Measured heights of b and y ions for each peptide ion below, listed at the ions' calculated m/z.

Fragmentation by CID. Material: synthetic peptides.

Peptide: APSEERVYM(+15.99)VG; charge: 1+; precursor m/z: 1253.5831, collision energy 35
<peaks>
- 514.214,100 = b(5)
- 670.315,1300 = b(6)
- 740.376,2300 = y(6)
- 769.384,600 = b(7)
- 869.419,6899 = y(7)
- 932.447,1100 = b(8)
- 998.461,1300 = y(8)
- 1079.483,1000 = b(9)
- 1085.493,9999 = y(9)
- 1178.551,2500 = b(10)
- 1182.546,300 = y(10)
</peaks>

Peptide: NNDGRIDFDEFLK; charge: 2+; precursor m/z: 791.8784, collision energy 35
<peaks>
- 260.197,800 = y(2)
- 344.120,200 = b(3)
- 393.180,200 = b(7) 2+
- 407.265,1600 = y(3)
- 524.228,600 = b(9) 2+
- 536.308,5898 = y(4)
- 557.243,700 = b(5)
- 588.749,1400 = b(10) 2+
- 591.811,200 = y(9) 2+
- 620.322,9999 = y(10) 2+
- 651.335,600 = y(5)
- 662.284,1200 = b(11) 2+
- 670.327,700 = b(6)
- 677.836,600 = y(11) 2+
- 718.826,400 = b(12) 2+
- 734.857,600 = y(12) 2+
- 785.354,3999 = b(7)
- 798.403,1800 = y(6)
- 913.430,900 = y(7)
- 932.422,800 = b(8)
- 1026.514,600 = y(8)
- 1047.449,8700 = b(9)
- 1176.492,3701 = b(10)
- 1182.615,100 = y(9)
- 1239.637,400 = y(10)
- 1323.560,3501 = b(11)
- 1354.664,200 = y(11)
- 1436.644,3798 = b(12)
</peaks>

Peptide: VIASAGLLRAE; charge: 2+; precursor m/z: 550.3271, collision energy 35
<peaks>
- 213.160,2199 = b(2)
- 219.098,2400 = y(2)
- 284.197,1200 = b(3)
- 301.187,100 = y(5) 2+
- 329.698,500 = y(6) 2+
- 365.216,600 = y(7) 2+
- 371.229,800 = b(4)
- 375.199,6000 = y(3)
- 441.282,2700 = b(9) 2+
- 442.266,3601 = b(5)
- 444.251,1300 = y(9) 2+
- 476.801,2300 = b(10) 2+
- 488.283,4899 = y(4)
- 499.287,900 = b(6)
- 500.793,400 = y(10) 2+
- 601.367,1600 = y(5)
- 612.372,2600 = b(7)
- 658.388,9999 = y(6)
- 725.456,3100 = b(8)
- 729.425,2400 = y(7)
- 816.457,3300 = y(8)
- 881.557,6601 = b(9)
- 887.495,8998 = y(9)
- 952.594,2400 = b(10)
- 1000.579,100 = y(10)
</peaks>

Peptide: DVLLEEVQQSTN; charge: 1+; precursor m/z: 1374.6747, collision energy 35
<peaks>
- 441.271,200 = b(4)
- 570.313,500 = b(5)
- 577.258,900 = y(5)
- 676.326,500 = y(6)
- 699.356,2500 = b(6)
- 798.424,7001 = b(7)
- 805.369,400 = y(7)
- 926.483,3601 = b(8)
- 934.411,400 = y(8)
- 1047.495,600 = y(9)
- 1054.542,9999 = b(9)
- 1141.573,6699 = b(10)
- 1160.579,600 = y(10)
- 1242.621,1999 = b(11)
</peaks>